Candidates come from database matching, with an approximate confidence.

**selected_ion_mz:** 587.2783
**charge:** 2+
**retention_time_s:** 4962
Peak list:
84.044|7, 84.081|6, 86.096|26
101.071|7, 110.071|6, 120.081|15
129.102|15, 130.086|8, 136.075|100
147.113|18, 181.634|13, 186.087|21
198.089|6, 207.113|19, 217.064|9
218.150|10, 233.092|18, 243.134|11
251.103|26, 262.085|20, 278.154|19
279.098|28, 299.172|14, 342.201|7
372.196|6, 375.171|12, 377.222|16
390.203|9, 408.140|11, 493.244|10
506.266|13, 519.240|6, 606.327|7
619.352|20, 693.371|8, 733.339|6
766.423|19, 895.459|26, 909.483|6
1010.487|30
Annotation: 147.113 = y1, 278.154 = y2, 377.222 = y3, 506.266 = y4, 619.352 = y5, 766.423 = y6, 895.459 = y7, 1010.487 = y8, 279.098 = b2, 408.140 = b3, 129.102 = y1-H2O, 130.086 = y1-NH3, 251.103 = a2, 243.134 = LE internal, 342.201 = LEV internal, 390.203 = EFL internal, 84.044 = E-H2O immonium, 84.081 = K-NH3 immonium, 86.096 = L/I immonium, 120.081 = F immonium, 136.075 = Y immonium
Proposed peptides:
* YDEFLEVMK: firm, 99%
Mods: none; Formula: C54H80N10O17S; Monoisotopic mass: 1172.5424 Da; Precursor mass error: -0.3 ppm; Bonds covered: 8 of 8; Order not shown by the fragments: none

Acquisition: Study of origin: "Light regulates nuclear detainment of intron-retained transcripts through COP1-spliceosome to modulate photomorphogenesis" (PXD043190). The sample under study is from Arabidopsis thaliana. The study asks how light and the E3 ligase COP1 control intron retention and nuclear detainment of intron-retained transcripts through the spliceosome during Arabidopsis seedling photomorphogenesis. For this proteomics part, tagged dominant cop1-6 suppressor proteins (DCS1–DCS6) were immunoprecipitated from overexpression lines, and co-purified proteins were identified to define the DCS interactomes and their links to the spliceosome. Conditions of this sample: genotype: DCS3 overexpression (HA tag); treatment: immunoprecipitation bait DCS3 (HA tag). Cleavage enzyme: trypsin. Instrument: Orbitrap Fusion, HCD.